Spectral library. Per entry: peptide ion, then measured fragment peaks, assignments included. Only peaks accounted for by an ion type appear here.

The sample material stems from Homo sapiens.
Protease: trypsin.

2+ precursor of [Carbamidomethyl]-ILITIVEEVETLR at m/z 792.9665
256.201 [77] a2, 284.195 [65] b2, 310.213 [7] internal-LIT-18, 328.223 [9] internal-LIT, 389.254 [7] y3, 397.280 [49] b3
480.318 [75] b4-18, 498.328 [37] b4, 518.295 [19] y4, 593.401 [38] b5-18, 611.415 [12] b5, 617.366 [31] y5
710.483 [10] b6, 746.404 [22] y6, 784.458 [4] precursor-17(2+), 839.513 [3] b7, 875.447 [42] y7, 956.498 [5] y8-18
974.516 [100] y8, 1087.603 [48] y9, 1170.640 [3] y10-18, 1188.650 [100] y10, 1301.734 [86] y11, 1414.810 [10] y12
Posterior probability: 90%

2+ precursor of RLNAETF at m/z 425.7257
228.137 [2] b4(2+), 267.132 [4] y2, 270.189 [3] b2, 292.666 [3] b5(2+), 334.176 [4] b6-18(2+), 384.234 [15] b3
416.718 [5] precursor-18(2+), 437.261 [2] b4-18, 438.248 [4] b4-17, 455.270 [33] b4, 556.318 [42] a5, 567.289 [4] b5-17
584.315 [100] b5, 657.365 [32] a6, 667.353 [12] b6-18, 685.361 [31] b6
Posterior probability: 90%